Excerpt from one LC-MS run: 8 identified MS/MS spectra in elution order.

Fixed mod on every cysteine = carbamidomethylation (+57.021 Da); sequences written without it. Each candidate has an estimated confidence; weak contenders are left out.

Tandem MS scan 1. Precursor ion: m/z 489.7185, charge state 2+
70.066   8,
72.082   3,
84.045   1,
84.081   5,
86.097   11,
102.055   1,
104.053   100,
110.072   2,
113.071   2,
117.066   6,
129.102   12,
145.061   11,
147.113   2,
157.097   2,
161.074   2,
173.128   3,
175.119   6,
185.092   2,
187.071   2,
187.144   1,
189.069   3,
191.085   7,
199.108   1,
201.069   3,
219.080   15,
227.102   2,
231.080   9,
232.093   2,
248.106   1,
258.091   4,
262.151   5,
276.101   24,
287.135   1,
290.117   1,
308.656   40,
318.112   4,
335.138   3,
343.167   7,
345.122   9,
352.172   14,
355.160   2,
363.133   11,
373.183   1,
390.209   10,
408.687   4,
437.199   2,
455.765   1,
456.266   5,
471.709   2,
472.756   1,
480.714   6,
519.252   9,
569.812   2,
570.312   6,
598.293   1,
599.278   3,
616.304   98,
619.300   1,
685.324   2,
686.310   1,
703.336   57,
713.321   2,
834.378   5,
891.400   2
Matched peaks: imm P 70.066, imm E-H2O 84.045, imm E 102.055, imm M 104.053, a2 117.066, b2 145.061, int. SP-CO 157.097, int. GM-CO 161.074, y1 175.119, int. SP 185.092, int. GM 189.069, int. MS-CO 191.085, int. PE-CO 199.108, int. MS-H2O 201.069, int. MS 219.080, int. PE 227.102, a3 248.106, b3-H2O 258.091, y2 262.151, b3 276.101, y5^2 308.656, a4 335.138, y6-H2O^2 343.167, b4-H2O 345.122, y6^2 352.172, int. PEQ 355.160, b4 363.133, y3-NH3 373.183, y3 390.209, y7-H2O^2 408.687, y8-H2O^2 437.199, precursor-H2O^2 480.714, y4 519.252, y5-H2O 598.293, y5-NH3 599.278, y5 616.304, y6-H2O 685.324, y6-NH3 686.310, y6 703.336, y7 834.378, y8 891.400
Best match: SGMSPEQSR, 99%
Modified residues: none
Neutral mass: 977.422 Da

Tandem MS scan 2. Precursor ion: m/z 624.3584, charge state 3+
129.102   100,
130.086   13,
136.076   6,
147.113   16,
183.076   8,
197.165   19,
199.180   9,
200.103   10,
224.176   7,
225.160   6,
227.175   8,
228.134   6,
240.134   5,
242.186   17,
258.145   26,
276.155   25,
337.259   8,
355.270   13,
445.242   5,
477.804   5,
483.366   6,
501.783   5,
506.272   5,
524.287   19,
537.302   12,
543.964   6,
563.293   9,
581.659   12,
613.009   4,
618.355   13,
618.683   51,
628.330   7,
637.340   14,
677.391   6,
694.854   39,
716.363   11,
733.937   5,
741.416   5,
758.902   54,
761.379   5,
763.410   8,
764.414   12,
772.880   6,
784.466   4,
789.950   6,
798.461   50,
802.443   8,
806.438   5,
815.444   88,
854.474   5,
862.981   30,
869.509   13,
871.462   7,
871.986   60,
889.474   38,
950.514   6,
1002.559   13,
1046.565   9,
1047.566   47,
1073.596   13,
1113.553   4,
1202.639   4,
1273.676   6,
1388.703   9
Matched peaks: y1-H2O 129.102, y1-NH3 130.086, y1 147.113, int. LL-CO 199.180, b2-H2O 224.176, b2-NH3 225.160, int. LL 227.175, b2 242.186, y2-H2O 258.145, y2 276.155, b3-H2O 337.259, b3 355.270, y7^2 445.242, b4 483.366, y8^2 501.783, y13^3 506.272, y9^2 537.302, y14^3 543.964, y15^3 581.659, precursor-H2O^3 618.355, precursor-NH3^3 618.683, y11-H2O^2 628.330, y11^2 637.340, b12^2 677.391, y12^2 694.854, b13^2 733.937, y13^2 758.902, b14-NH3^2 789.950, y6 802.443, y14-H2O^2 806.438, y14^2 815.444, b15-NH3^2 854.474, b15^2 862.981, b8 869.509, y7-H2O 871.462, y15^2 871.986, y7 889.474, y8 1002.559, y9 1073.596, y10 1202.639, y11 1273.676, y12 1388.703
Best match: KLLKDAEALSQRLEEK, 99%
Modified residues: none
Neutral mass: 1870.053 Da

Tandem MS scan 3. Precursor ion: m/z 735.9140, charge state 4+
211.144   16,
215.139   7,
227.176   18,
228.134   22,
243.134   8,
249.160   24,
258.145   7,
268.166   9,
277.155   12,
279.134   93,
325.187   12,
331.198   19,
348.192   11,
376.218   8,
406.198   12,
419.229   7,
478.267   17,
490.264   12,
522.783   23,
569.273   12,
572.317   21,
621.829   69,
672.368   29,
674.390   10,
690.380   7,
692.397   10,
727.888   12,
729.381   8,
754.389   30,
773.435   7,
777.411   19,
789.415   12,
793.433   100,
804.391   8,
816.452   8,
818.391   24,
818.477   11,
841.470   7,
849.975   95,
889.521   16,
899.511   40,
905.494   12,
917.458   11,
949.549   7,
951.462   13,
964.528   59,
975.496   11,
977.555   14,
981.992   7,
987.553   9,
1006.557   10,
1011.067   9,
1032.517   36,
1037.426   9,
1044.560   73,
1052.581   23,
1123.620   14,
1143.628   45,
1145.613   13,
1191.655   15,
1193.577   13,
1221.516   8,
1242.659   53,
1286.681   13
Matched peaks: int. PL 211.144, int. TL 215.139, b2 227.176, int. IN 228.134, int. LE 243.134, y2-NH3 258.145, y3 376.218, y4 490.264, b10^2 522.783, b11^2 572.317, y12^2 672.368, y6 690.380, y13-H2O^2 727.888, y7 777.411, y14^2 793.433, b8 816.452, y15-NH3^2 841.470, y15^2 849.975, y16^2 899.511, y25^3 905.494, b18^2 977.555, y9 987.553, y18^2 1006.557, b10 1044.560, b11 1143.628
Best match: LLSTKGDTLDVVLLEAREPLSSINTQK, 99%
Modified residues: none
Neutral mass: 2939.627 Da

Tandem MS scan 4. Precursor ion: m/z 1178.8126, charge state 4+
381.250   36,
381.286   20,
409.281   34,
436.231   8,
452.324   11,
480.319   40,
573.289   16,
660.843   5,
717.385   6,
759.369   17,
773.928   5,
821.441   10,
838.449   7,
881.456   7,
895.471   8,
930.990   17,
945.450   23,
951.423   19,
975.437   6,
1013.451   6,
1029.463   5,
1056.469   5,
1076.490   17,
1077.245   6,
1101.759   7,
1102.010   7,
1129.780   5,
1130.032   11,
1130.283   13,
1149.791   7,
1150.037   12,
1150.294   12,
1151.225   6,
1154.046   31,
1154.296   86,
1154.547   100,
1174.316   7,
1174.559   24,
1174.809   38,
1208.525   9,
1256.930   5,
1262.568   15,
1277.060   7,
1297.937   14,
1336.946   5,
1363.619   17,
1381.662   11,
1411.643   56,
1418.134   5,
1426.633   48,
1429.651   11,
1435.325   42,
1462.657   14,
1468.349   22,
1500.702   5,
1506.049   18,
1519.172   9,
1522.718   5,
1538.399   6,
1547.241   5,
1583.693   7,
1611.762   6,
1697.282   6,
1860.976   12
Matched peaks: int. PLVA 381.250, a4 381.286, b4 409.281, y3 436.231, a5 452.324, b5 480.319, y4 573.289, b12^2 660.843, b13^2 717.385, y5 759.369, b14^2 773.928, b8 821.441, b15^2 838.449, b16^2 895.471, b17^2 930.990, y6 945.450, y22^3 951.423, y7 1076.490, y37^4 1129.780, y37^4+i 1130.032, y37^4+2i 1130.283, y38^4 1154.046, y38^4+i 1154.296, y38^4+2i 1154.547, precursor-H2O^4 1174.316, precursor-NH3^4 1174.559, precursor-NH3^4+i 1174.809, y18^2 1208.525, y8 1262.568, y19^2 1277.060, y31^3 1297.937, y9 1363.619, y34^3 1411.643, y22^2 1426.633, y35^3 1435.325, y36^3 1468.349, y37^3 1506.049, y24^2 1519.172, y38^3 1538.399, y25^2 1583.693, b17 1860.976
Best match: VPLVAPEDLRDDIIENAPTTHTEEYSGEEKTWMWWHNFR, 99%
Modified residues: none
Neutral mass: 4711.221 Da

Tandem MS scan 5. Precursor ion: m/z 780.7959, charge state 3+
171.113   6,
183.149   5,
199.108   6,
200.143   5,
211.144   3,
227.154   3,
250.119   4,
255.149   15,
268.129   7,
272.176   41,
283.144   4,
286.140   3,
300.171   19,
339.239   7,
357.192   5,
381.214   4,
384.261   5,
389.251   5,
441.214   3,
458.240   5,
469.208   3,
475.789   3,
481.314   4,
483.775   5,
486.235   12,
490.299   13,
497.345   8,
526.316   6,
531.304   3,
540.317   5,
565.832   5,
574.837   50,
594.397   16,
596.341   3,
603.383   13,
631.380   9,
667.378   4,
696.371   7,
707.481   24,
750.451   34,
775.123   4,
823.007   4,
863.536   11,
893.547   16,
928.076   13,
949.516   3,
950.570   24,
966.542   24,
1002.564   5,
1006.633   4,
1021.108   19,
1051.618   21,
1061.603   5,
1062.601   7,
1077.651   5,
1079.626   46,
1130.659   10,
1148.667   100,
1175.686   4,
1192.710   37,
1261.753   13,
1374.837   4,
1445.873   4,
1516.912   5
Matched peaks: int. LG 171.113, int. PI-CO 183.149, int. PT 199.108, int. PI 211.144, int. PTS-H2O 268.129, a2 272.176, int. PTS 286.140, b2 300.171, int. PIK 339.239, b3 357.192, int. IKAA 384.261, y3 389.251, a4 458.240, y8^2 475.789, int. PIKAA 481.314, b9^2 483.775, b4 486.235, y4 490.299, y9^2 526.316, b10^2 540.317, y10-H2O^2 565.832, y10^2 574.837, int. PIKAAI 594.397, y5 603.383, y11^2 631.380, b6 696.371, y6 750.451, precursor-NH3^3 775.123, y15^2 823.007, y7 863.536, y17^2 928.076, b9-NH3 949.516, y8 950.570, b9 966.542, y19^2 1021.108, y9 1051.618, b10-NH3 1062.601, y20^2 1077.651, b10 1079.626, y10-H2O 1130.659, y10 1148.667, b11-NH3 1175.686, b11 1192.710, y11 1261.753, y12 1374.837, y13 1445.873, y14 1516.912
Best match: WLGEPIKAAILPTSIFLTNKK, 99%
Modified residues: none
Neutral mass: 2339.366 Da

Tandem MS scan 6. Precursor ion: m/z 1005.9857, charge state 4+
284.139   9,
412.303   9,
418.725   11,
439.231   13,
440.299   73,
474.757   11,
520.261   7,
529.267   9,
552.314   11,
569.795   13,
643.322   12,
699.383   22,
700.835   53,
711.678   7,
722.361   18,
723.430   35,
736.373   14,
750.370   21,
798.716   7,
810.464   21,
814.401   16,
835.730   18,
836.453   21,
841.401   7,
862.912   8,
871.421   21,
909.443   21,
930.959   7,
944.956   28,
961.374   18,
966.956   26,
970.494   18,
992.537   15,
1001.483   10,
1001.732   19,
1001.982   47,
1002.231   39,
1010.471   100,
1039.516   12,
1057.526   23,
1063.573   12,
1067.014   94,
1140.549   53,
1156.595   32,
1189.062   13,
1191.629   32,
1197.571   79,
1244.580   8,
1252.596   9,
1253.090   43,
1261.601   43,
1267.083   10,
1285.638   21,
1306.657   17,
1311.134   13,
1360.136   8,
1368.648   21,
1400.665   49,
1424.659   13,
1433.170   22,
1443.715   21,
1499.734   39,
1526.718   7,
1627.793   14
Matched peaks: int. PW 284.139, a4 412.303, y6^2 418.725, y3 439.231, b4 440.299, b9-H2O^2 520.261, b9^2 529.267, y4 552.314, b10-H2O^2 569.795, b11^2 643.322, y5 699.383, b12^2 700.835, y19^3 711.678, y13^2 722.361, b6 723.430, b13^2 750.370, y21^3 798.716, b7 810.464, b14^2 814.401, y22^3 841.401, b15-NH3^2 862.912, b15^2 871.421, y16^2 909.443, b16^2 944.956, y17^2 966.956, b8 970.494, y8 992.537, precursor-NH3^4 1001.732, precursor-NH3^4+i 1001.982, precursor-NH3^4+2i 1002.231, y18^2 1010.471, b9-H2O 1039.516, b9 1057.526, y9 1063.573, y19^2 1067.014, y20^2 1140.549, b10 1156.595, y21-NH3^2 1189.062, y11 1191.629, y21^2 1197.571, y22-H2O^2 1252.596, y22-NH3^2 1253.090, y22^2 1261.601, b11 1285.638, y12 1306.657, y23^2 1311.134, y24-NH3^2 1360.136, y24^2 1368.648, b12 1400.665, y25-NH3^2 1424.659, y25^2 1433.170, y13 1443.715, b13 1499.734, b14 1627.793
Best match: LRGLPWSCSVEDVQNFLSDCTIHDGAAGVHFIYTR, 99%
Modified residues: only the fixed ones
Neutral mass: 4019.914 Da

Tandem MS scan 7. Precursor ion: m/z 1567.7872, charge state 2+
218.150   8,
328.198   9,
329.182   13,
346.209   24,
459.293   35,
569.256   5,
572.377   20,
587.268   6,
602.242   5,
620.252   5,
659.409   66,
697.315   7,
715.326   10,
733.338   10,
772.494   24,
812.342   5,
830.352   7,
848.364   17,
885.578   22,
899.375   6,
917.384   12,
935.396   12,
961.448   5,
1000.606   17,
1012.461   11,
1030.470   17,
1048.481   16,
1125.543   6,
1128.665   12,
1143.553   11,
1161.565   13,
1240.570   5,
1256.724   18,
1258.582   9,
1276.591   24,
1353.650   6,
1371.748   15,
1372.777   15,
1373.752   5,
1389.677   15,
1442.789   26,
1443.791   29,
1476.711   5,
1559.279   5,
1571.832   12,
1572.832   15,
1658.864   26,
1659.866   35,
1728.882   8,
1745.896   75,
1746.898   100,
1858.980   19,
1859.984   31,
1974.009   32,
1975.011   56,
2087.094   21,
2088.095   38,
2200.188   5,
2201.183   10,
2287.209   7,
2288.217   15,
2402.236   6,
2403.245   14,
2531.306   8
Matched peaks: y2 218.150, y3-H2O 328.198, y3-NH3 329.182, y3 346.209, y4 459.293, y5 572.377, b6-H2O 587.268, y6 659.409, b8-H2O 715.326, b8 733.338, y7 772.494, b9-H2O 830.352, b9 848.364, y8 885.578, b10-H2O 917.384, b10 935.396, y9 1000.606, b11-H2O 1030.470, b11 1048.481, y10 1128.665, b12-H2O 1143.553, b12 1161.565, y11 1256.724, b13-H2O 1258.582, b13 1276.591, y12 1371.748, b14 1389.677, y13 1442.789, y13+i 1443.791, b15 1476.711, precursor-NH3^2 1559.279, y14 1571.832, y14+i 1572.832, y15 1658.864, y15+i 1659.866, y16-NH3 1728.882, y16 1745.896, y16+i 1746.898, y17 1858.980, y17+i 1859.984, y18 1974.009, y18+i 1975.011, y19 2087.094, y19+i 2088.095, y20 2200.188, y20+i 2201.183, y21 2287.209, y21+i 2288.217, y22 2402.236, y22+i 2403.245
Best match: LSDSTTGADSLLDISSEADQQDLLSLLQAK, 99%
Modified residues: none
Neutral mass: 3133.560 Da

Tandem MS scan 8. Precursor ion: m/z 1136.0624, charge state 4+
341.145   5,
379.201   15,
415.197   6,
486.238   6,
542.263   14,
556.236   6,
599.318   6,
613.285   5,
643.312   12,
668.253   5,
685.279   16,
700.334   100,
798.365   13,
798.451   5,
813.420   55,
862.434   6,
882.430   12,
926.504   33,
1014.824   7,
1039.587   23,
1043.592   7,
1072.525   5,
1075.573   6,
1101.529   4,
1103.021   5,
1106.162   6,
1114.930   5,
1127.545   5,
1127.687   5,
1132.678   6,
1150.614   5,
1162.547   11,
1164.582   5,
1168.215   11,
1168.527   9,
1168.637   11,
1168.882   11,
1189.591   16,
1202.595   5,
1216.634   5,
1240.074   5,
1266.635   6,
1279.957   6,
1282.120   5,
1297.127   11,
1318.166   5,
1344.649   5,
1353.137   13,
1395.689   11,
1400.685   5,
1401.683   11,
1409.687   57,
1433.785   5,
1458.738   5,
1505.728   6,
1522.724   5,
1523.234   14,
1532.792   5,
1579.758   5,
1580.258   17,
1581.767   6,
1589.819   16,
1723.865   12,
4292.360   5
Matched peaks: int. PEN 341.145, y3 379.201, b3 415.197, b4 486.238, y4 542.263, int. PENSQ 556.236, b5 599.318, y5 643.312, int. PENSQE 685.279, y6 700.334, b7 798.451, y7 813.420, y15^2 862.434, y8 926.504, y9 1039.587, y10-H2O 1150.614, b21-NH3^2 1162.547, b31^3 1168.215, y10 1168.637, b10 1189.591, b24^2 1353.137, b25-H2O^2 1400.685, b25^2 1409.687, b27^2 1522.724, b27^2+i 1523.234, b28^2 1579.758, b28^2+i 1580.258, y15 1723.865
Best match: LWDAIKAFEDLETDDFTTATGHINLPENSQELLLGTYMTK, 90%
Modified residues: none
Neutral mass: 4540.220 Da

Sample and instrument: Sample species: Homo sapiens. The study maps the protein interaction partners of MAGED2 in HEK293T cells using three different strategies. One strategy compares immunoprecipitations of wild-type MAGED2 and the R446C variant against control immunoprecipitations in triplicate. Sample details: strain: HEK293T; material: cells; treatment: control immunoprecipitation. Protease for the digest: trypsin. Fragmentation = HCD.